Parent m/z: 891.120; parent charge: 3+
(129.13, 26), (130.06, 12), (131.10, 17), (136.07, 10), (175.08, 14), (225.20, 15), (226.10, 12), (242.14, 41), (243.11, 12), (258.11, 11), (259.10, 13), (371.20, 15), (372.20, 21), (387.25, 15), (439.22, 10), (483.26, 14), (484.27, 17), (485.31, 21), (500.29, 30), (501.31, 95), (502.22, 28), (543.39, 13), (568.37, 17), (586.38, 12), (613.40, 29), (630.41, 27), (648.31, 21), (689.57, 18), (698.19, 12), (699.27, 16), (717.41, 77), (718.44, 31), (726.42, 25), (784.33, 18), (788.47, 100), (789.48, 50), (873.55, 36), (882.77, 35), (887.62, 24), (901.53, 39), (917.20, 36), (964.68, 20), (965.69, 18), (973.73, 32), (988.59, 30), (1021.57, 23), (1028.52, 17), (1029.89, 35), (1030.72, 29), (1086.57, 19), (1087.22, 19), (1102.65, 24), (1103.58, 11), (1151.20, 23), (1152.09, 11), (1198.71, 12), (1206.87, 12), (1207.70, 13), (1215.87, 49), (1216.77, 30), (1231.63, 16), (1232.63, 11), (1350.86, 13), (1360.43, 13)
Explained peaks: 175.08 y1 +R, 501.31 y4 +PQT, 630.41 y5 +E, 717.41 y6 +S, 788.47 y7 +A, 901.53 y8 +L, 988.59 y9 +S, 1102.65 y10 +N, 1231.63 y11 +E, 873.55 y15^2, 917.20 y16^2 +S, 973.73 y17^2 +L, 1029.89 y18^2 +L, 1151.20 y20^2 +EI, 1215.87 y21^2 +E, 242.14 b2 +LQ, 371.20 b3 +E, 500.29 b4 +E, 613.40 b5 +I, 726.42 b6 +L, 1198.71 b21^2, 387.25 y3-NH3, 484.27 y4-NH3, 964.68 y17-H2O^2, 225.20 b2-NH3, 483.26 b4-NH3 or y4-H2O, 502.22 y4+i, 718.44 y6+i, 789.48 y7+i, 1103.58 y10+i, 1232.63 y11+i
Peptide call: LQEEILLSEKQEENSLASEPQTR
Assignment confidence: 99%
Chemical formula: C112H187N31O44
Theoretical neutral mass: 2670.3348 Da
Matched intensity: 64%
Cleavages seen: 17 of 22
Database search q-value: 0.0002
Neutral mass: 2670.338 Da

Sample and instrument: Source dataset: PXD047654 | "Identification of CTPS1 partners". Species of origin: Homo sapiens. Conditions of this sample: strain: HEK293T; material: cells; extract: GFP-Trap immunoprecipitate, on-bead tryptic digest. Proteins were cut into peptides with trypsin. The instrument was Orbitrap Fusion, and the fragmentation method was HCD. Fragment m/z values are accurate only to about 0.5.